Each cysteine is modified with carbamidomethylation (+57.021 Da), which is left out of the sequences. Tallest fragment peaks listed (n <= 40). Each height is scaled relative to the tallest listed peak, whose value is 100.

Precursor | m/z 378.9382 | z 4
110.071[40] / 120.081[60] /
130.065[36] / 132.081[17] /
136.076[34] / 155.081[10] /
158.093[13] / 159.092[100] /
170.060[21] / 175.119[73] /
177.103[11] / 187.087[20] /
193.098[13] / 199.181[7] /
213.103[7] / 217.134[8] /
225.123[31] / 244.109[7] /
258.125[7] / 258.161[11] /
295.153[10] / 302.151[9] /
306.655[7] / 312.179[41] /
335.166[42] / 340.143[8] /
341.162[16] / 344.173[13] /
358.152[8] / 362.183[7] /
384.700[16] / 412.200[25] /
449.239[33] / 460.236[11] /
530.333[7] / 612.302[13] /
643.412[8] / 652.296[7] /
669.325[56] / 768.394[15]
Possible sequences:
1. FPGWAWVGYHHR [99%]
Modified residues: none; Monoisotopic mass: 1511.7211 Da; Mass error: +1.7 ppm; Explained intensity: 78%; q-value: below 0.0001; From protein: RRM domain-containing protein (TGME49_230160, S8GKG7)
Peak identities: Imm-W 159.092; y1 175.119; Imm-F 120.081; y5 669.325; y5++ 335.166; y2 312.179; Imm-H 110.071; Imm-Y 136.076; y3 449.239; y3++ 225.123; int(PGWA) 412.200; int(PGW) 341.162; y6++ 384.700; y6 768.394; y4 612.302; y1-NH3 158.093; y2-NH3 295.153; int(PG) 155.081; b3 302.151; int(GYH) 358.152; a2 217.134; y4++ 306.655; int(GW) 244.109; int(WA) 258.125; y5-NH3 652.296

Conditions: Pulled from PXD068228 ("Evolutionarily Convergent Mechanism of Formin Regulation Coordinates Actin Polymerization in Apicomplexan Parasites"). This sample is of Toxoplasma gondii ME49 origin. Recorded for this sample: strain: ME49; extract: in-gel tryptic digest. enzyme=trypsin. For these measurements the instrument was Orbitrap Eclipse.